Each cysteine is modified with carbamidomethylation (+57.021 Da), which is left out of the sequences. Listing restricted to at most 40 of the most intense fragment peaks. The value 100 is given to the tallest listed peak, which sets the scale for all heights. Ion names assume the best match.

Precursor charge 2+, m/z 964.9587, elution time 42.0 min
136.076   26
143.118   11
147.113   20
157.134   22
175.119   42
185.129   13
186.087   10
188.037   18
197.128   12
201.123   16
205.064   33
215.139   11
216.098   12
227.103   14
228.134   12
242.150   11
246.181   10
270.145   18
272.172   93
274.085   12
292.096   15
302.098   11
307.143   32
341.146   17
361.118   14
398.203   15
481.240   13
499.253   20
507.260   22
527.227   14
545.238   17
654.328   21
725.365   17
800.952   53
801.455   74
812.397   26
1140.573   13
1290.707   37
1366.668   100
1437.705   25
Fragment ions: 147.11 [y1] | 205.06 [b2] | 274.09 [b3-H2O] | 292.10 [b3] | 307.14 [y2] | 341.15 [PEN internal] | 361.12 [b4-H2O] | 499.25 [b6-CH4SO] | 507.26 [y4] | 545.24 [b6-H2O] | 654.33 [y5] | 725.37 [y6] | 812.40 [y7] | 1140.57 [y10] | 1366.67 [y12] | 1437.71 [y13]
Call: GM(ox)SSLAPENTLSAFSLCK (prob. 99%)
Elemental formula: C81H133N21O29S2
Monoisotopic mass: 1927.9019 Da
Error: +0.5 ppm
Matched intensity: 42%
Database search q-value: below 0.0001
Source protein: Glycerophosphoryl diester phosphodiesterase (VSAL_II0337, B6EQW1)
Position in protein: 9-26
Precursor neutral mass: 1927.903 Da
Residues whose order the peaks leave open: G1-M2, S4-L5, P7-E8, N9-L11, S15-L16

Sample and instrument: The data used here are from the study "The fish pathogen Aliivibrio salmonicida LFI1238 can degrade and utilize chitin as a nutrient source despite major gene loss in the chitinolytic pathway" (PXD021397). Species of origin: Aliivibrio salmonicida LFI1238. Conditions of this sample: strain: LFI1238; medium: minimal medium with 1% beta-chitin as sole carbon source; time: mid-exponential phase. The proteins were cleaved with trypsin. Spectra were recorded on Q Exactive using HCD fragmentation.